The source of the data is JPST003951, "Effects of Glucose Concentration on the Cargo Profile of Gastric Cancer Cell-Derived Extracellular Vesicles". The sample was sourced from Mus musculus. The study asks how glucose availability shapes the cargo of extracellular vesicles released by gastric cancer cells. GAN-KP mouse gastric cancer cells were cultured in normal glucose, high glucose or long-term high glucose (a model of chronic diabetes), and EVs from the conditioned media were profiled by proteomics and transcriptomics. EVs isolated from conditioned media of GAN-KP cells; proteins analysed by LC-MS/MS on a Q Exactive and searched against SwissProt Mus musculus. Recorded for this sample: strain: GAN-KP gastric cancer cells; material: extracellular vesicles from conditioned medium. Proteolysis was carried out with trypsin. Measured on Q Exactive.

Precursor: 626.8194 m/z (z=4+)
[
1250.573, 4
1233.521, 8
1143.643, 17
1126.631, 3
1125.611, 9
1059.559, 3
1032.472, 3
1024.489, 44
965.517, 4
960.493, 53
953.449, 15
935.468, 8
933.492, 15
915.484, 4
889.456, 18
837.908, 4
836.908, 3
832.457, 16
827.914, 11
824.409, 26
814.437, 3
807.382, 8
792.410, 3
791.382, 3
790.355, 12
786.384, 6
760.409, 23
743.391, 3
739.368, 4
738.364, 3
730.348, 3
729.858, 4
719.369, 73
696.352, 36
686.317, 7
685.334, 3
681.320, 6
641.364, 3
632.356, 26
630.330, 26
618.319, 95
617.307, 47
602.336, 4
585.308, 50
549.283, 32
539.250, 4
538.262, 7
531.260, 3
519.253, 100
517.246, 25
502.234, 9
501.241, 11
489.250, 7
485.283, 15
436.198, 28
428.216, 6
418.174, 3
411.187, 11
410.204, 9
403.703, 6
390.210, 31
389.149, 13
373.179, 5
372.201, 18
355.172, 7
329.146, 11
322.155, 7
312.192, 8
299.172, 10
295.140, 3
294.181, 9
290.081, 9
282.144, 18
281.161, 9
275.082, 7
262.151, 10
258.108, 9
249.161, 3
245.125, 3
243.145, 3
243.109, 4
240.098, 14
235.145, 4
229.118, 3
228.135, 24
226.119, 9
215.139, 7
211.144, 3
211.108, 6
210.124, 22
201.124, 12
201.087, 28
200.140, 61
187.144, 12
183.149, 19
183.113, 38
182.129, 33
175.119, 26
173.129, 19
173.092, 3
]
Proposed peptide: KC[+57.0215]EVLC[+57.0215]NQSNKPITLTVEQSR (confidence 99%)
Formula: C103H178N32O36S2
Error: -1.5 ppm
Bond coverage: 16 of 20
Protein: Transmembrane 9 superfamily member 4 (Tm9sf4, Q8BH24)
Species: Mus musculus
Measured neutral mass: 2503.248 Da
Matched peaks:
- y1, 175.12
- y2, 262.15
- y3, 390.21
- y4, 519.25
- y5, 618.32
- y6, 719.37
- y7, 832.46
- y8, 933.49
- y10, 1143.64
- b3, 418.17
- b4, 517.25
- b5, 630.33
- b6, 790.36
- b8, 1032.47
- b10, 1233.52
- b11++, 681.32
- b12++, 729.86
- b13++, 786.38
- b14++, 836.91
- y2-NH3, 245.13
- y3-H2O, 372.20
- y3-NH3, 373.18
- y4-H2O, 501.24
- y4-NH3, 502.23
- y7-H2O, 814.44
- y8-H2O, 915.48
- y10-H2O, 1125.61
- y10-NH3, 1126.63
- y14-NH3++, 792.41
- b14-H2O++, 827.91
- b16-NH3++, 935.47
- a4, 489.25
- a5, 602.34
- internal PIT-H2O, 294.18
- internal PIT, 312.19
- internal C[+57.0215]EV, 389.15